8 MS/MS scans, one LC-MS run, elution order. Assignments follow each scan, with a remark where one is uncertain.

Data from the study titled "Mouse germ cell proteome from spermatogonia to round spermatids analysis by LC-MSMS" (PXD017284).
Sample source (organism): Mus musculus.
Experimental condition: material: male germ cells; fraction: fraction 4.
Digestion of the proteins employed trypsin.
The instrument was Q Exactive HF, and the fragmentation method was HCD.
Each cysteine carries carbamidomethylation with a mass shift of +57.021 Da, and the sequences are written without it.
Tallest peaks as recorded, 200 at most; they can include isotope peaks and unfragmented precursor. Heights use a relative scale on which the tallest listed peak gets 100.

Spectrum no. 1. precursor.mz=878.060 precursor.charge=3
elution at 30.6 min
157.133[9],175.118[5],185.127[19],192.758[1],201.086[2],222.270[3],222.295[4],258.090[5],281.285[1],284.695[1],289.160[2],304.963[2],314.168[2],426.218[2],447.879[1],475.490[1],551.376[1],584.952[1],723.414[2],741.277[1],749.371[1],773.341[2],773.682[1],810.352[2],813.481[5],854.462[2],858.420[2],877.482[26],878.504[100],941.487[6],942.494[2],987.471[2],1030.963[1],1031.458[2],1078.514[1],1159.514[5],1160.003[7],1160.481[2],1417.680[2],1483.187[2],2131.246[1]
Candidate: IAEPCSCVHCHTTHSMALIHNR isolated at M+1, 0.90
Chemical formula: C107H171N37O33S4
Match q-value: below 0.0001
Peak annotations: 175.118 is y1, 289.160 is y2, 426.218 is y3, 723.414 is y6, 854.462 is y7, 941.487 is y8, 1030.963 is y17(2+), 1159.514 is y19(2+), 773.341 is y19(3+), 185.127 is b2, 314.168 is b3, 157.133 is a2, 201.086 is internal AE, 258.090 is internal PC, 741.277 is internal PCSCVH, 773.682 is y19(3+) isotope, 942.494 is y8 isotope, 1031.458 is y17(2+) isotope

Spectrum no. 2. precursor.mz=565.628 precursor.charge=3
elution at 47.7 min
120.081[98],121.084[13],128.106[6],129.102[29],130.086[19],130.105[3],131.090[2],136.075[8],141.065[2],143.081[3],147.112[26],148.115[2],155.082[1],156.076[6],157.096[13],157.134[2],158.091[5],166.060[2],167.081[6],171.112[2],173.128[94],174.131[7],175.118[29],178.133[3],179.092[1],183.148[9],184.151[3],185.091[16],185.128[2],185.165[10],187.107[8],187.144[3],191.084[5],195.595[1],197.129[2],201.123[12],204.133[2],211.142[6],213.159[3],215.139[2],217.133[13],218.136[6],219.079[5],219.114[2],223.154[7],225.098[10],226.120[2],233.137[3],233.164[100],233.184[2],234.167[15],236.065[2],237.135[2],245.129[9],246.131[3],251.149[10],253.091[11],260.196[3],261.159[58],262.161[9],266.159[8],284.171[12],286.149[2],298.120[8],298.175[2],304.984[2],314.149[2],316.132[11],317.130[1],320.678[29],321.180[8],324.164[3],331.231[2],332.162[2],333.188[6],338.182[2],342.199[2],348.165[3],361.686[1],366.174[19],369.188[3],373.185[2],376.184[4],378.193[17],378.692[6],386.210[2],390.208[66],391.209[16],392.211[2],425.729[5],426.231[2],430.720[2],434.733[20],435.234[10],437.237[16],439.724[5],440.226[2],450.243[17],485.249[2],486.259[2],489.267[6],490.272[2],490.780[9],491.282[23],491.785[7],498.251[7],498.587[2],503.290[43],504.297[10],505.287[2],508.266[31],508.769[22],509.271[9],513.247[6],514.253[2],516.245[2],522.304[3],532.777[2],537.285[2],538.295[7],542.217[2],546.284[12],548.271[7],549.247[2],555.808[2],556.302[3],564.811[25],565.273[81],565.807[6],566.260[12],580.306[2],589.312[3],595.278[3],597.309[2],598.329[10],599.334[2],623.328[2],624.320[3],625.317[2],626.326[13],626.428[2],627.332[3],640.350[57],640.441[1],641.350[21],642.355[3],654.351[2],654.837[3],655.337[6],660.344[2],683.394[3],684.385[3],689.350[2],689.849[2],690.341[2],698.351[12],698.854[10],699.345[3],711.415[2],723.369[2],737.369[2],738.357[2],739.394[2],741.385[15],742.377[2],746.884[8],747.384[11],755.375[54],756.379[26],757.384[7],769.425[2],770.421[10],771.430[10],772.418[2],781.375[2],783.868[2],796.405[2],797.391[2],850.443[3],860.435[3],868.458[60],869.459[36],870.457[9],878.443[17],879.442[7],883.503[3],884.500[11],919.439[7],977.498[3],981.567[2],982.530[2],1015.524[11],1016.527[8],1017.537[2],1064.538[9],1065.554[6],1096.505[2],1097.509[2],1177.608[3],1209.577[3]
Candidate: SIPSMLSVHSEQLHK isolated at M+2, 0.99
Chemical formula: C73H121N21O23S
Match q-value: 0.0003
Peak annotations: 147.112 is y1, 284.171 is y2, 654.351 is y5, 741.385 is y6, 878.443 is y7, 439.724 is y7(2+), 977.498 is y8, 489.267 is y8(2+), 1064.538 is y9, 532.777 is y9(2+), 1177.608 is y10, 589.312 is y10(2+), 654.837 is y11(2+), 698.351 is y12(2+), 746.884 is y13(2+), 498.251 is y13(3+), 201.123 is b2, 298.175 is b3, 516.245 is b5, 129.102 is y1-H2O, 130.086 is y1-NH3, 266.159 is y2-H2O, 723.369 is y6-H2O, 860.435 is y7-H2O, 430.720 is y7-H2O(2+), 580.306 is y10-H2O(2+), 689.350 is y12-H2O(2+), 689.849 is y12-NH3(2+), 738.357 is y13-NH3(2+), 173.128 is a2, 130.105 is y1-H2O isotope, 131.090 is y1-NH3 isotope, 148.115 is y1 isotope, 174.131 is a2 isotope, 440.226 is y7(2+) isotope, 498.587 is y13(3+) isotope, 655.337 is y11(2+) isotope, 698.854 is y12(2+) isotope, 747.384 is y13(2+) isotope, 879.442 is y7 isotope

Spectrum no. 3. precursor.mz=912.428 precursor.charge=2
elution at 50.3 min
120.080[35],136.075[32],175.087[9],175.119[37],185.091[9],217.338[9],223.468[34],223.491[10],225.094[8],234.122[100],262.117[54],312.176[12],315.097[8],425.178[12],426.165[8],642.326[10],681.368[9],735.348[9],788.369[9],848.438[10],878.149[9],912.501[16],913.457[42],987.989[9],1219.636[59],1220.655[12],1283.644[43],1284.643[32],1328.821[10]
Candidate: NFYDPTSAM(ox)VLQQHR isolated at M+1, 0.85; else none of these, 0.15
Chemical formula: C79H119N23O25S
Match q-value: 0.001
Peak annotations: 175.119 is y1, 312.176 is y2, 681.368 is y5, 1283.644 is y11, 642.326 is y11(2+), 262.117 is b2, 425.178 is b3, 234.122 is a2, 426.165 is internal FYD, 120.080 is immonium F, 136.075 is immonium Y, 1284.643 is y11 isotope

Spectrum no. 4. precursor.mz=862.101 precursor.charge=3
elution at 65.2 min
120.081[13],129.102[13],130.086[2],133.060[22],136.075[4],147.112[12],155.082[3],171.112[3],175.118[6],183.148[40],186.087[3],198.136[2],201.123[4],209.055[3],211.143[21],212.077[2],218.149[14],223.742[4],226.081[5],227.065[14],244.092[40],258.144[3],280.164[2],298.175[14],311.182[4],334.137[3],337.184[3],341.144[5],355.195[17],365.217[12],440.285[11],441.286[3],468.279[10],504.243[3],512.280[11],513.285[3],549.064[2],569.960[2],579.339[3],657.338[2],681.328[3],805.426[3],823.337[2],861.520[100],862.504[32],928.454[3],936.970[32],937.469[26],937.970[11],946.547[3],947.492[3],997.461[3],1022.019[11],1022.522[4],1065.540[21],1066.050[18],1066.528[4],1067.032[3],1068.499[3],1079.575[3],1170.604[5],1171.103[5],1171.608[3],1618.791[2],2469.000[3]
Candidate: DQPLSGIPGRPAPGTAAANANDFFAK isolated at M+1, 0.90
Chemical formula: C114H175N33O36
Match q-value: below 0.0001
Peak annotations: 147.112 is y1, 218.149 is y2, 365.217 is y3, 512.280 is y4, 997.461 is y9, 1068.499 is y10, 936.970 is y19(2+), 1022.019 is y21(2+), 1065.540 is y22(2+), 1170.604 is y24(2+), 244.092 is b2, 341.144 is b3, 129.102 is y1-H2O, 130.086 is y1-NH3, 201.123 is y2-NH3, 928.454 is y19-NH3(2+), 226.081 is b2-H2O, 227.065 is b2-NH3, 155.082 is internal PG, 171.112 is internal GI, 183.148 is internal PL-CO, 186.087 is internal AN, 211.143 is internal PL, 258.144 is internal LSG, 280.164 is internal PLS-H2O, 298.175 is internal PLS, 311.182 is internal PGR, 355.195 is internal PLSG, 468.279 is internal PLSGI, 120.081 is immonium F, 513.285 is y4 isotope, 937.469 is y19(2+) isotope, 937.970 is y19(2+) 2nd isotope, 1022.522 is y21(2+) isotope, 1066.050 is y22(2+) isotope, 1171.103 is y24(2+) isotope, 1171.608 is y24(2+) 2nd isotope

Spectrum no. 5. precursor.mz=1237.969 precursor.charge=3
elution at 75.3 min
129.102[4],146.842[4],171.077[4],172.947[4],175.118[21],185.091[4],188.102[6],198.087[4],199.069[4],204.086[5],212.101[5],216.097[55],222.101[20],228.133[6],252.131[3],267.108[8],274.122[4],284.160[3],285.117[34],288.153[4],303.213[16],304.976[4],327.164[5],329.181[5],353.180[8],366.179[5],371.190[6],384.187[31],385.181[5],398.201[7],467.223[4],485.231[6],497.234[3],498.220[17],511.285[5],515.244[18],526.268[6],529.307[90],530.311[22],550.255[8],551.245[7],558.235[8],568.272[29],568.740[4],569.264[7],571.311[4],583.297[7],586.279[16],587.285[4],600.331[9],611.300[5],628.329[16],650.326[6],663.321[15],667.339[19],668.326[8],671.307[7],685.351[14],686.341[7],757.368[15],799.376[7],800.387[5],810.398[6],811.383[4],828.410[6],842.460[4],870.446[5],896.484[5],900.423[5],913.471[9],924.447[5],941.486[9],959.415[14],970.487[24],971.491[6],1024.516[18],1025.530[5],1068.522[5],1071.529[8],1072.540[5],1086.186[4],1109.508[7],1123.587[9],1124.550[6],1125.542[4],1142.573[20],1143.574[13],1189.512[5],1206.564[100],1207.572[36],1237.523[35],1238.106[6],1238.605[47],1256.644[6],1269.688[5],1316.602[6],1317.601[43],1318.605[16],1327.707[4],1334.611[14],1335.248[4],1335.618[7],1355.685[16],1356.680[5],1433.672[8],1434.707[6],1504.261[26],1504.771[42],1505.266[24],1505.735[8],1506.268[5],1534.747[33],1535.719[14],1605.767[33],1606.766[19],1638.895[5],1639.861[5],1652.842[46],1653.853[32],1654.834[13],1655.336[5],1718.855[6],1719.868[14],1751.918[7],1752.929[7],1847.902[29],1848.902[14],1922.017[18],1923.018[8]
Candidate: NTSVTTVPNMSQLQTSVGIVPTQAIATGPTADPEKR isolated at M+2, 0.90
Chemical formula: C157H265N45O56S
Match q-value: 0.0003
Peak annotations: 175.118 is y1, 303.213 is y2, 529.307 is y4, 913.471 is y8, 970.487 is y9, 1071.529 is y10, 1142.573 is y11, 628.329 is y12(2+), 1652.842 is y16, 1751.918 is y17, 1922.017 is y19, 1504.261 is y29(2+), 1654.834 is y32(2+), 216.097 is b2, 511.285 is y4-H2O, 799.376 is y7-NH3, 1124.550 is y11-H2O, 198.087 is b2-H2O, 199.069 is b2-NH3, 285.117 is b3-H2O, 384.187 is b4-H2O, 485.231 is b5-H2O, 586.279 is b6-H2O, 685.351 is b7-H2O, 686.341 is b7-NH3, 188.102 is a2, 288.153 is internal TSV, 327.164 is internal PTQ, 329.181 is internal SQL, 398.201 is internal PTQA, 530.311 is y4 isotope, 587.285 is b6-H2O isotope, 971.491 is y9 isotope, 1072.540 is y10 isotope, 1143.574 is y11 isotope, 1504.771 is y29(2+) isotope, 1505.266 is y29(2+) 2nd isotope, 1653.853 is y16 isotope, 1655.336 is y32(2+) isotope, 1752.929 is y17 isotope, 1923.018 is y19 isotope

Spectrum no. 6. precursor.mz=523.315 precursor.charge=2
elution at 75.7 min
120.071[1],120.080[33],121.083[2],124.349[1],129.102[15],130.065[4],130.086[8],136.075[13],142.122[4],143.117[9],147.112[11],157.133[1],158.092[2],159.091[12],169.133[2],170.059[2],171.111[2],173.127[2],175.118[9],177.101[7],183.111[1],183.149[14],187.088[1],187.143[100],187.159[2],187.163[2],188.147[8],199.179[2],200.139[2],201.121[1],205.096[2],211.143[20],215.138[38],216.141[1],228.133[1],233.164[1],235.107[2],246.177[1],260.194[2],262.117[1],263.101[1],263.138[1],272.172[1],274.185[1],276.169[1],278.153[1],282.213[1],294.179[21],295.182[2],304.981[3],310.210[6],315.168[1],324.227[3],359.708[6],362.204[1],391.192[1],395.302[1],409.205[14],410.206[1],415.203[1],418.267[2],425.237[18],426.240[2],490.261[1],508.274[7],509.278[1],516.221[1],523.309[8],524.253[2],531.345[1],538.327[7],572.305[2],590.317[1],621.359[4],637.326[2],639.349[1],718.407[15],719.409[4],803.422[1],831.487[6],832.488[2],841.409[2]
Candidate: TILPLVN(deam)FK, 0.99
Chemical formula: C51H84N10O13
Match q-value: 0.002
Peak annotations: 147.112 is y1, 294.179 is y2, 409.205 is y3, 508.274 is y4, 621.359 is y5, 718.407 is y6, 359.708 is y6(2+), 831.487 is y7, 215.138 is b2, 129.102 is y1-H2O, 130.086 is y1-NH3, 276.169 is y2-H2O, 391.192 is y3-H2O, 490.261 is y4-H2O, 310.210 is b3-H2O, 187.143 is a2, 183.149 is internal LP-CO, 211.143 is internal LP, 235.107 is internal N(deam)F-CO, 263.101 is internal N(deam)F, 324.227 is internal ILP, 425.237 is internal PLVN(deam), 572.305 is internal PLVN(deam)F, 120.080 is immonium F, 121.083 is immonium F isotope, 188.147 is a2 isotope, 216.141 is b2 isotope, 295.182 is y2 isotope, 410.206 is y3 isotope, 426.240 is internal PLVN(deam) isotope, 509.278 is y4 isotope, 719.409 is y6 isotope, 832.488 is y7 isotope

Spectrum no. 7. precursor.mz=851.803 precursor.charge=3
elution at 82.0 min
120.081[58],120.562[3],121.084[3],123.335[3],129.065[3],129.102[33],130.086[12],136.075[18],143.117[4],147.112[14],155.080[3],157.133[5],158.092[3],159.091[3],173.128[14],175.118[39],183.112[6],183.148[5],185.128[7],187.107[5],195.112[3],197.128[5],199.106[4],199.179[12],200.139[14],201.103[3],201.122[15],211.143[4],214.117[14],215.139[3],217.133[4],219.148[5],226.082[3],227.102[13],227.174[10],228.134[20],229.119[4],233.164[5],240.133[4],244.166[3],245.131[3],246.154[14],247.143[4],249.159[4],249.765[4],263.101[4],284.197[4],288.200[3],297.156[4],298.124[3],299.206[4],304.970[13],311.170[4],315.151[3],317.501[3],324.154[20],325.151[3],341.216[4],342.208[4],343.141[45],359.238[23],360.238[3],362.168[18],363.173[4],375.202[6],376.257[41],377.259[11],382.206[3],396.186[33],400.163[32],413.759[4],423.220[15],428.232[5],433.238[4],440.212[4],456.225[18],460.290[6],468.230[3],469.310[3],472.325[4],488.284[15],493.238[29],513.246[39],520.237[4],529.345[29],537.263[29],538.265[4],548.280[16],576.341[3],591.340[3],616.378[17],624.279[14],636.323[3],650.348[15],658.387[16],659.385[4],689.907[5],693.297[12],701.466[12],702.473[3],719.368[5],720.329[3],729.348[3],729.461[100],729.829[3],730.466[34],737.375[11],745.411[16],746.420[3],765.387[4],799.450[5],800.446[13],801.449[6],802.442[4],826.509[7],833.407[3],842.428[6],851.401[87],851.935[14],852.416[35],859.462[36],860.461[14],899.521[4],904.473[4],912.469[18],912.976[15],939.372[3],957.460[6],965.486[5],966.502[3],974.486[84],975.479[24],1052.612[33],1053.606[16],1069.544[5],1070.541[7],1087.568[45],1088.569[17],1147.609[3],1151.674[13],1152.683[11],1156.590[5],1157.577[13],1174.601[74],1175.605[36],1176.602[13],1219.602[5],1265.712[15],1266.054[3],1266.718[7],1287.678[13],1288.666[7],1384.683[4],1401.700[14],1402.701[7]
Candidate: KLGGLFLPPEVNLSLDNSEGILAR isolated at M+1, 0.99
Chemical formula: C115H190N30O35
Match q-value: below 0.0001
Peak annotations: 175.118 is y1, 246.154 is y2, 359.238 is y3, 472.325 is y4, 529.345 is y5, 658.387 is y6, 745.411 is y7, 859.462 is y8, 974.486 is y9, 1087.568 is y10, 1174.601 is y11, 1287.678 is y12, 1401.700 is y13, 912.469 is y17(2+), 299.206 is b3, 469.310 is b5, 616.378 is b6, 729.461 is b7, 826.509 is b8, 413.759 is b8(2+), 1052.612 is b10, 1151.674 is b11, 576.341 is b11(2+), 1265.712 is b12, 689.907 is b13(2+), 158.092 is y1-NH3, 342.208 is y3-NH3, 842.428 is y8-NH3, 957.460 is y9-NH3, 1069.544 is y10-H2O, 1070.541 is y10-NH3, 1156.590 is y11-H2O, 1157.577 is y11-NH3, 1384.683 is y13-NH3, 1147.609 is y22-NH3(2+), 701.466 is a7, 157.133 is internal LA-CO, 173.128 is internal LS-CO, 183.112 is internal LS-H2O, 183.148 is internal LP-CO, 185.128 is internal LA, 195.112 is internal PP, 199.106 is internal PE-CO, 199.179 is internal IL-CO, 200.139 is internal NL-CO, 201.122 is internal LS, 211.143 is internal LP, 214.117 is internal VN, 227.102 is internal PE, 227.174 is internal IL, 228.134 is internal NL, 229.119 is internal EV, 284.197 is internal GIL, 324.154 is internal PPE, 341.216 is internal LGGL, 375.202 is internal GGLF, 423.220 is internal PPEV, 440.212 is internal PEVN, 537.263 is internal PPEVN, 650.348 is internal PPEVNL, 120.081 is immonium F, 121.084 is immonium F isotope, 360.238 is y3 isotope, 538.265 is internal PPEVN isotope, 659.385 is y6 isotope, 702.473 is a7 isotope, 730.466 is b7 isotope, 746.420 is y7 isotope, 860.461 is y8 isotope, 912.976 is y17(2+) isotope, 1053.606 is b10 isotope, 1088.569 is y10 isotope, 1152.683 is b11 isotope, 1175.605 is y11 isotope, 1176.602 is y11 2nd isotope, 1266.718 is b12 isotope, 1402.701 is y13 isotope

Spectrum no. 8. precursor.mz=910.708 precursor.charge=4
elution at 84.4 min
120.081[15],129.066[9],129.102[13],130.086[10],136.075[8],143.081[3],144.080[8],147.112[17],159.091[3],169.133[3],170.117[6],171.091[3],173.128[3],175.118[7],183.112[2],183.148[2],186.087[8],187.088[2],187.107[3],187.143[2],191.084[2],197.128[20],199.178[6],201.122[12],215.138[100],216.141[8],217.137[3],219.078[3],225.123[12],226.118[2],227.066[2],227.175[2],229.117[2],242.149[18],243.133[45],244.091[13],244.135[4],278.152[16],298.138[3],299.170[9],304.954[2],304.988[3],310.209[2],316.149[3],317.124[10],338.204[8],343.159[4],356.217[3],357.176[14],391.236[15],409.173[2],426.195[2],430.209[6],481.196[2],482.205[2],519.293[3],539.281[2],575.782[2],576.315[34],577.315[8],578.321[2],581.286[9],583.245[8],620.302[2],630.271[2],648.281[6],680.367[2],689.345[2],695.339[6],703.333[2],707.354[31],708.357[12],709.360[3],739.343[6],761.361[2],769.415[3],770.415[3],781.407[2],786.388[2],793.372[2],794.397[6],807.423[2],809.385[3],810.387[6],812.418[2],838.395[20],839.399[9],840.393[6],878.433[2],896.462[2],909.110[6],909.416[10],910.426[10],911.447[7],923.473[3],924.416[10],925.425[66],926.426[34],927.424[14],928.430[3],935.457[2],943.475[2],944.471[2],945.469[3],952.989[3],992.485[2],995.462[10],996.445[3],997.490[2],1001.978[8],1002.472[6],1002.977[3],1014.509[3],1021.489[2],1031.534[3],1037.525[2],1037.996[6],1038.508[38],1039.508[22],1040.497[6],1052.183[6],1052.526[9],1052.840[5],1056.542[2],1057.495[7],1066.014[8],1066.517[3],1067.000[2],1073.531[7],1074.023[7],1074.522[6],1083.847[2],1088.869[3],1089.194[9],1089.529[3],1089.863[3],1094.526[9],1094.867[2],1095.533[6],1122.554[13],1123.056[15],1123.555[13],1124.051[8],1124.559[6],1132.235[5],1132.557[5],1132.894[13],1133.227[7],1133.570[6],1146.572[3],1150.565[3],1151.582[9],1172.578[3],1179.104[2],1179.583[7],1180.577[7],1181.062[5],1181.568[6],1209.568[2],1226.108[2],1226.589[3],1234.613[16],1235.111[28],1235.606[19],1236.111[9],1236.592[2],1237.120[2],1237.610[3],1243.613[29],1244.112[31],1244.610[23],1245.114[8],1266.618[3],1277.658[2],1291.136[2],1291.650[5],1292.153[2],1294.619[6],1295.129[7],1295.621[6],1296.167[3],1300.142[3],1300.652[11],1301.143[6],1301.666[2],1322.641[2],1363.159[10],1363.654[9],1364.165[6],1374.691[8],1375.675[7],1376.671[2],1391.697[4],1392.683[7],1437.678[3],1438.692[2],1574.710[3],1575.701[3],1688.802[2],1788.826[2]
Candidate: WLAQVLNMEPLSDVTATLLFDFLEVCGNALMK isolated at M+1, 0.25; else none of these, 0.75
Peak annotations: 147.112 is y1, 278.152 is y2, 391.236 is y3, 576.315 is y5, 793.372 is y7, 1172.578 is y21(2+), 129.102 is y1-H2O, 130.086 is y1-NH3, 120.081 is immonium F, 159.091 is immonium W, 577.315 is y5 isotope, 578.321 is y5 2nd isotope